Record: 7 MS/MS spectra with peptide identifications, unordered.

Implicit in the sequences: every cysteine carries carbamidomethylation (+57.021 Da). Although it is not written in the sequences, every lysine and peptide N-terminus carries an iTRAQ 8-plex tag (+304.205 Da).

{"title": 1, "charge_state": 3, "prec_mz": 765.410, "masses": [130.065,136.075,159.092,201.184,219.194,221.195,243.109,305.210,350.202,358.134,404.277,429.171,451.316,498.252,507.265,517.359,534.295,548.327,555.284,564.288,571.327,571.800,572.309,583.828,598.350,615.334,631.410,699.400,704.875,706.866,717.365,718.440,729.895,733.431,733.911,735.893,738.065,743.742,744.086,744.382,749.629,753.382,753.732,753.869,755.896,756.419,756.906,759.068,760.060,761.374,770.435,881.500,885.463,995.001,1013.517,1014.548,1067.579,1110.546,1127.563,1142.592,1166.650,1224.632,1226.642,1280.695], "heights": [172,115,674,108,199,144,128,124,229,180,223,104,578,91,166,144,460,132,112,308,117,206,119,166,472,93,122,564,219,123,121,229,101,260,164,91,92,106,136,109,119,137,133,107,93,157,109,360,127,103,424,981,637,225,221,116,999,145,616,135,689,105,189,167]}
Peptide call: VLNSYWVNQDATM[+15.9949]K picked at isotope +1
Probability: 0.99
Mods: oxidation on M13
Calculated monoisotopic mass: 2292.2034 Da
Bond coverage: 13 of 13
Interpreted peaks: 1067.579 -> b(6), 881.500 -> b(5), 1166.650 -> b(7), 159.092 -> immonium W, 885.463 -> y(5), 1127.563 -> y(7), 451.316 -> y(1), 699.400 -> y(3), 598.350 -> y(2), 770.435 -> y(4), 759.068 -> prec-H2O^3, 564.288 -> y(7)^2, 718.440 -> b(4), 350.202 -> y(3)^2, 404.277 -> b(1), 1013.517 -> y(6), 1226.642 -> y(8), 358.134 -> internal NQD, 1280.695 -> b(8), 507.265 -> y(6)^2, 1110.546 -> y(7)-NH3, 517.359 -> b(2), 243.109 -> internal NQ, 305.210 -> cleaved tag, 706.866 -> y(9)^2, 631.410 -> b(3), 136.075 -> immonium Y, 555.284 -> y(7)-H2O^2, 743.742 -> prec-CH4SO^3, 429.171 -> internal NQDA, 498.252 -> y(6)-H2O^2

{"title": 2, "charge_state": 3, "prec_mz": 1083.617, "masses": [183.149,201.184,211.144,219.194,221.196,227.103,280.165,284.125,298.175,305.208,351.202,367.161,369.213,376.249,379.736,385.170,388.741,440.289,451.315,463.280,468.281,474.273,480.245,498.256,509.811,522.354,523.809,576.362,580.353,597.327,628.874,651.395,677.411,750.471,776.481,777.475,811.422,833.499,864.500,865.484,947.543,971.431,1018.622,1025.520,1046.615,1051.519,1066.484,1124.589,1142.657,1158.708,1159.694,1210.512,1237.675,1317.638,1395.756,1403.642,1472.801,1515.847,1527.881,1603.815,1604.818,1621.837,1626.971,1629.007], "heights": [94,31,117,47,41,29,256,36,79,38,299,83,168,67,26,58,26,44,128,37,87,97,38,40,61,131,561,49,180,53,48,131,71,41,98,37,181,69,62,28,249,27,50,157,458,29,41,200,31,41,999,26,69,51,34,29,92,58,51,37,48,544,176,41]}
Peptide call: ASLTVGNVLPLSAVPEGTIVCN[+0.9840]VEAK picked at isotope +1
Probability: 0.90
Mods: deamidation on N22
Calculated monoisotopic mass: 3246.7995 Da
Bond coverage: 18 of 25
Interpreted peaks: 1159.694 -> b(9), 1621.837 -> y(12), 1046.615 -> b(8), 280.165 -> internal PLS-H2O, 947.543 -> b(7), 1124.589 -> y(7), 811.422 -> y(12)^2, 1626.971 -> b(14), 369.213 -> internal PLSA, 1025.520 -> y(6), 522.354 -> y(2), 651.395 -> y(3), 451.315 -> y(1), 211.144 -> internal LP, 776.481 -> b(5), 183.149 -> internal LP-CO, 468.281 -> internal PLSAV, 298.175 -> internal PLS, 677.411 -> b(4), 1237.675 -> y(8), 833.499 -> b(6), 376.249 -> b(1), 385.170 -> internal PEGT, 1018.622 -> a(8), 576.362 -> b(3), 1604.818 -> y(12)-NH3, 750.471 -> y(4), 498.256 -> internal PEGTI, 1603.815 -> y(12)-H2O, 463.280 -> b(2), 284.125 -> internal PEG, 1142.657 -> b(9)-NH3, 227.103 -> internal PE, 865.484 -> y(5)

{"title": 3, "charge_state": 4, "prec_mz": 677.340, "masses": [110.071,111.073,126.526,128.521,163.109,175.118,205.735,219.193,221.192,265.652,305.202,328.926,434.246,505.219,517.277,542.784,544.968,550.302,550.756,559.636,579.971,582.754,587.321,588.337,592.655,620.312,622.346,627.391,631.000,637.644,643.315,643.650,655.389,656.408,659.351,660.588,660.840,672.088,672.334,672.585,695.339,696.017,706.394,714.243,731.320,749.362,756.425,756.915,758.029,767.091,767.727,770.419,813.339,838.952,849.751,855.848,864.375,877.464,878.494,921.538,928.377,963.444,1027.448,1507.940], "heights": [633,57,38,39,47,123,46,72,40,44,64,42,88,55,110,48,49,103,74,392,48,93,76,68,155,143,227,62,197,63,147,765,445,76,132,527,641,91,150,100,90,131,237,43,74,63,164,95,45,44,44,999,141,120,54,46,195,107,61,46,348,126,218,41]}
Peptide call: EADGSLRPLPAQHVDTGM[+15.9949]GFER picked at isotope +3
Probability: 0.90
Mods: oxidation on M18
Calculated monoisotopic mass: 2702.3389 Da
Bond coverage: 11 of 21
Interpreted peaks: 770.419 -> b(12)^2, 660.840 -> prec-CH4SO^4 iso1, 110.071 -> immonium H, 660.588 -> prec-CH4SO^4, 559.636 -> b(13)^3, 928.377 -> y(8), 706.394 -> b(11)^2, 622.346 -> b(9)^2, 1027.448 -> y(9), 631.000 -> b(15)^3, 864.375 -> y(8)-CH4SO, 592.655 -> b(14)^3, 672.334 -> prec-NH3^4, 620.312 -> b(3), 813.339 -> y(7), 963.444 -> y(9)-CH4SO, 175.118 -> y(1), 838.952 -> b(13)^2, 517.277 -> b(7)^2, 877.464 -> b(6), 672.585 -> prec-NH3^4 iso1, 582.754 -> y(10)^2, 672.088 -> prec-H2O^4, 695.339 -> y(19)^3, 434.246 -> b(1), 550.756 -> y(10)-CH4SO^2, 111.073 -> immonium H iso1, 505.219 -> y(9)-H2O^2

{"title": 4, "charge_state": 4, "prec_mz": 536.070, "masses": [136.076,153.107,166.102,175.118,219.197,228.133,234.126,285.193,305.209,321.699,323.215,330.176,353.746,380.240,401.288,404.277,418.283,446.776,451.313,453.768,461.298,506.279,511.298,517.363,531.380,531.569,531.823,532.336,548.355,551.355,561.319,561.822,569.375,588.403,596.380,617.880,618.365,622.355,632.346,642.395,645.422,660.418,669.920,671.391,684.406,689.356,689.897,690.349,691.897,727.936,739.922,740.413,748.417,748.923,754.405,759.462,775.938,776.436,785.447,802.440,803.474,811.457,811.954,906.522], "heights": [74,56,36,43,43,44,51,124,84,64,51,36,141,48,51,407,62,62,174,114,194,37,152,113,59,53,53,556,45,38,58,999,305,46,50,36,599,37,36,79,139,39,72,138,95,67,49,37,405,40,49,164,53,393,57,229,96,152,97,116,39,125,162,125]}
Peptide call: VIAATNRPDVLDPALLR picked at isotope +3
Probability: 0.99
Mods: only the fixed ones
Calculated monoisotopic mass: 2137.2526 Da
Bond coverage: 10 of 16
Interpreted peaks: 404.277 -> b(1), 569.375 -> y(5), 740.413 -> y(13)^2, 811.954 -> y(15)^2 iso1, 776.436 -> b(12)-H2O^2, 671.391 -> b(10)^2, 811.457 -> y(15)^2, 285.193 -> y(5)^2, 802.440 -> y(15)-H2O^2, 517.363 -> b(2), 785.447 -> b(12)^2, 775.938 -> y(14)^2, 684.406 -> y(6), 401.288 -> y(3), 689.897 -> y(12)^2, 588.403 -> b(3), 175.118 -> y(1), 727.936 -> b(11)^2

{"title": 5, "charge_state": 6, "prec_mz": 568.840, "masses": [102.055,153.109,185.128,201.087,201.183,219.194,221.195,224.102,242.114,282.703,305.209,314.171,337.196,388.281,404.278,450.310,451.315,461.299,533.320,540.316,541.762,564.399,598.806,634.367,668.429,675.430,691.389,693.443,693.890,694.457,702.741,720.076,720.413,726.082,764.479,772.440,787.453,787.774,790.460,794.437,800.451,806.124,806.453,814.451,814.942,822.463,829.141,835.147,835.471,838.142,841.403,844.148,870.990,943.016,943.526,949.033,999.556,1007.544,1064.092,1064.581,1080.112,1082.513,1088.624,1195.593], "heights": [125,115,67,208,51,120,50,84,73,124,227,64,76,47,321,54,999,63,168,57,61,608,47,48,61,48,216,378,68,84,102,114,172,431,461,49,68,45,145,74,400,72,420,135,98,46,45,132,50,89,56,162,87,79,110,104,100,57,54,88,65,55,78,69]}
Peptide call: VETGVIKPGIHAM[+15.9949]FAPSGIIAEIK picked at isotope +1
Probability: 0.95
Mods: oxidation on M13
Calculated monoisotopic mass: 3405.9826 Da
Bond coverage: 14 of 23
Interpreted peaks: 451.315 -> y(1), 564.399 -> y(2), 764.479 -> y(4), 726.082 -> b(15)^3, 806.453 -> b(18)^3, 693.443 -> y(3), 404.278 -> b(1), 305.209 -> cleaved tag, 691.389 -> b(4), 201.087 -> internal AE, 533.320 -> b(2), 844.148 -> b(19)^3, 790.460 -> b(5), 102.055 -> immonium E, 282.703 -> y(2)^2, 224.102 -> internal PSG-H2O, 1088.624 -> b(15)^2, 242.114 -> internal PSG, 787.453 -> b(17)^3, 185.128 -> internal IA, 1080.112 -> b(15)-NH3^2, 314.171 -> internal IAE, 668.429 -> b(7)^2, 772.440 -> b(5)-H2O, 634.367 -> b(3), 675.430 -> y(3)-H2O

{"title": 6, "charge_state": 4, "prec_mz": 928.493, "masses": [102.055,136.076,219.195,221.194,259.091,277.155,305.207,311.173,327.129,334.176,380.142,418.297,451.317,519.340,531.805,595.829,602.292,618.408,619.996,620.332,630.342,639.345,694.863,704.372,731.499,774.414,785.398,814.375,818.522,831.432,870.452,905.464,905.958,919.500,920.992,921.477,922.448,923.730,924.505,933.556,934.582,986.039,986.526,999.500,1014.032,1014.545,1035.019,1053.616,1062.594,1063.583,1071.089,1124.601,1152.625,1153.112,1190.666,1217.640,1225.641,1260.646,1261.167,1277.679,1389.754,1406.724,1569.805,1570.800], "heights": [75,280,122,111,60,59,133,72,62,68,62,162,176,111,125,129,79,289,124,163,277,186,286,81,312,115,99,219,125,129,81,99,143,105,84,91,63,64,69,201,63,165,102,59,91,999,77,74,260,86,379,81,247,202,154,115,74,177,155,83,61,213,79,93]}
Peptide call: LTVLSDEQSEYIGIPVNGPFKPDTYRY picked at isotope +1
Probability: 0.98
Mods: only the fixed ones
Calculated monoisotopic mass: 3708.9501 Da
Bond coverage: 18 of 26
Interpreted peaks: 1014.545 -> y(15)^2, 1071.089 -> y(16)^2, 731.499 -> b(4), 618.408 -> b(3), 136.076 -> immonium Y, 1062.594 -> b(7), 1152.625 -> y(17)^2, 814.375 -> y(6), 1406.724 -> b(10), 933.556 -> b(6), 1260.646 -> y(19)^2, 986.039 -> y(14)^2, 620.332 -> y(13)^3 iso1, 418.297 -> b(1), 1190.666 -> b(8), 831.432 -> y(11)^2, 818.522 -> b(5), 619.996 -> y(13)^3, 774.414 -> y(10)^2, 519.340 -> b(2), 1570.800 -> b(11) iso1, 920.992 -> y(13)-NH3^2, 1277.679 -> b(9), 1569.805 -> b(11), 602.292 -> y(4), 102.055 -> immonium E, 311.173 -> internal PVN, 334.176 -> internal YIG, 923.730 -> prec-H2O^4, 380.142 -> internal SEY, 277.155 -> internal YI

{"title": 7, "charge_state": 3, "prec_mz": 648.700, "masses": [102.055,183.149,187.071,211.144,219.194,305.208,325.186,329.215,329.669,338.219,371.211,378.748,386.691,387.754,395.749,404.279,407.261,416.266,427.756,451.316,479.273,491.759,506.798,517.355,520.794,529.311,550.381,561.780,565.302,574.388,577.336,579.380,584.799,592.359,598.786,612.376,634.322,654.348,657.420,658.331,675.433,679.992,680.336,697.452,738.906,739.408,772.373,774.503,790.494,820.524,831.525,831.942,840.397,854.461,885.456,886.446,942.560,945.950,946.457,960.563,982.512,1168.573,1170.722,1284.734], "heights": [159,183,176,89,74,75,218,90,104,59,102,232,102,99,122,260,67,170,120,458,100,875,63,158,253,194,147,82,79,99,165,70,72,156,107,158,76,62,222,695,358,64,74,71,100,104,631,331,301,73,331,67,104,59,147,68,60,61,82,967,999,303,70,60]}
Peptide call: VLGTVGEPINPEAWR picked at isotope +2
Probability: 0.99
Mods: only the fixed ones
Calculated monoisotopic mass: 1941.0627 Da
Bond coverage: 9 of 14
Interpreted peaks: 982.512 -> y(8), 960.563 -> b(7), 491.759 -> y(8)^2, 658.331 -> y(5), 772.373 -> y(6), 675.433 -> b(4), 831.525 -> b(6), 774.503 -> b(5), 1168.573 -> y(10), 404.279 -> b(1), 657.420 -> b(4)-H2O, 325.186 -> internal PIN, 183.149 -> internal PI-CO, 187.071 -> internal GE, 102.055 -> immonium E, 885.456 -> y(7), 329.669 -> y(5)^2, 386.691 -> y(6)^2, 574.388 -> b(3), 211.144 -> internal PI, 634.322 -> y(11)^2, 584.799 -> y(10)^2, 1284.734 -> b(10), 942.560 -> b(7)-H2O

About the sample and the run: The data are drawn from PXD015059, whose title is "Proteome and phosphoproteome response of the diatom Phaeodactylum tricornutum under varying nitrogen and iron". The sample analysed here came from Phaeodactylum tricornutum. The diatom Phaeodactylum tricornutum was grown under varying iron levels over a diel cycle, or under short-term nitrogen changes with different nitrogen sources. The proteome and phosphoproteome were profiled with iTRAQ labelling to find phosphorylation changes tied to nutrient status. Protease for the digest: trypsin. Measured on LTQ Orbitrap Velos.